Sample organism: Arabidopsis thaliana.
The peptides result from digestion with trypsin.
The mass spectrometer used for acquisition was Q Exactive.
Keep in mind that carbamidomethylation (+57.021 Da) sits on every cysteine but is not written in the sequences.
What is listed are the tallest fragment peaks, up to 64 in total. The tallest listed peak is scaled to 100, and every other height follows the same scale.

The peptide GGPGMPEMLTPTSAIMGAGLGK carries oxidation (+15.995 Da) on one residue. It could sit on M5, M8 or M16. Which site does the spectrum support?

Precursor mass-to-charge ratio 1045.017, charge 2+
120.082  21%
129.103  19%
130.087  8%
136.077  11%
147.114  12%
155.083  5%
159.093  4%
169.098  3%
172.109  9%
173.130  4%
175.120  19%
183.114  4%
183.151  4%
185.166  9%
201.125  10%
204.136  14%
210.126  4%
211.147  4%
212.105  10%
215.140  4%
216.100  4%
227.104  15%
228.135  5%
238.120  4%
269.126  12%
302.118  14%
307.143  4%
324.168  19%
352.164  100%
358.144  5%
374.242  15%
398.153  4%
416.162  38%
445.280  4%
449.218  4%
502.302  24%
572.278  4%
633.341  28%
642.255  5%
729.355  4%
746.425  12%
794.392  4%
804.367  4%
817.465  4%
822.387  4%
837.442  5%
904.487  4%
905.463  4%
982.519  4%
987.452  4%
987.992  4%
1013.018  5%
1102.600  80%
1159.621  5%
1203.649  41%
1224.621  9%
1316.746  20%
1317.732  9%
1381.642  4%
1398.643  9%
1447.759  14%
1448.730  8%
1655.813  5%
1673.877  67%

Assigned site M5: GGPGM(ox)PEMLTPTSAIMGAGLGK. The signal assigned to b5 at 416.162, y15 at 1447.759 and y17 at 1673.877 is compatible with M5 and not with M8. The signal assigned to y12 at 1102.600, y13 at 1203.649 and y17 at 1673.877 is compatible with M5 and not with M16.

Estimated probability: 0.99
Labelled peaks: {"y1-H2O": 129.103, "y1-NH3": 130.087, "y1": 147.114, "int(GP)": 155.083, "y2": 204.136, "b3": 212.105, "int(LT)": 215.140, "int(PE)": 227.104, "int(GLG)": 228.135, "b4": 269.126, "int(PGM(ox))": 302.118, "b5-CH4SO": 352.164, "int(PEM)": 358.144, "y4": 374.242, "b5-H2O": 398.153, "b5": 416.162, "y5": 445.280, "b6-CH4SO": 449.218, "y6": 502.302, "int(PEMLT)": 572.278, "y7": 633.341, "b7": 642.255, "y8": 746.425, "y9": 817.465, "b9-CH4SO": 822.387, "y17++": 837.442, "y10": 904.487, "y20++": 987.992, "prec-CH4SO++": 1013.018, "y12": 1102.600, "y13": 1203.649, "y14": 1316.746, "y15": 1447.759, "y17": 1673.877}